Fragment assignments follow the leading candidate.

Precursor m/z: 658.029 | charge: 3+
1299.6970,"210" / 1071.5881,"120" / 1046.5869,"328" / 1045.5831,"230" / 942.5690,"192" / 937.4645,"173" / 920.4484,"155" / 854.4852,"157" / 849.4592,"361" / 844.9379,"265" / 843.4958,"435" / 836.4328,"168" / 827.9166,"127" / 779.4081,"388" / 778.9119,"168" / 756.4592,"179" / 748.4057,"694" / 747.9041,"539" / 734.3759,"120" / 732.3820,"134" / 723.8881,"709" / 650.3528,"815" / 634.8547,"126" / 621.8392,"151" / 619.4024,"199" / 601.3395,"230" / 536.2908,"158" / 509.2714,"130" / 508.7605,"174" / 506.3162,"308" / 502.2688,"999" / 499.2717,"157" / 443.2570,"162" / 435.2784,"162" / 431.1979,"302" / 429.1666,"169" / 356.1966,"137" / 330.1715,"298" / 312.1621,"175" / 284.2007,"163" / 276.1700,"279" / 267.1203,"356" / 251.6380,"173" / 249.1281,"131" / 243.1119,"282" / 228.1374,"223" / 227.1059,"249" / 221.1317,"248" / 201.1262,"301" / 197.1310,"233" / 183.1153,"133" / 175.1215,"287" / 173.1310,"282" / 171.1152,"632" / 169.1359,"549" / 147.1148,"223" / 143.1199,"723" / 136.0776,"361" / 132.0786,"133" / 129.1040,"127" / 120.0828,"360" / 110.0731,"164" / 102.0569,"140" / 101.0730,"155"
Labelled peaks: y1 +R = 175.1215; y3 +FL = 435.2784; y4 +A = 506.3162; y5 +L = 619.4024; y6 +H = 756.4592; y7 +S = 843.4958; y8 +V = 942.5690; y11(2+) +GNE = 621.8392; y12 +G = 1299.6970; y12(2+) = 650.3528; y13(2+) +F = 723.8881; y15(2+) +NQ = 844.9379; b2 +AV = 171.1152; b3 +I = 284.2007; y14-18(2+) = 778.9119; y14-17(2+) = 779.4081; y15-17(2+) = 836.4328; a2 = 143.1199; internal-INQ = 356.1966; Q immonium = 101.0730; E immonium = 102.0569; H immonium = 110.0731; F immonium = 120.0828
Proposed sequence: AVINQFGGNEVSHLAFLR, 99%
Elemental formula: C89H138N26O25 | Intensity explained: 40% | Bonds covered: 12 of 17 | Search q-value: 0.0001

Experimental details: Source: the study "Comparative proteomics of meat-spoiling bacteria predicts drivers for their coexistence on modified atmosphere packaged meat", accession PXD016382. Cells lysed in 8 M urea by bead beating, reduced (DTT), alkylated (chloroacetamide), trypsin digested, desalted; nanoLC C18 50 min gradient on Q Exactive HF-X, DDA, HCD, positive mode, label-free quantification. Proteins were cut into peptides with trypsin. MS instrument: Q Exactive HF-X | fragmentation: HCD.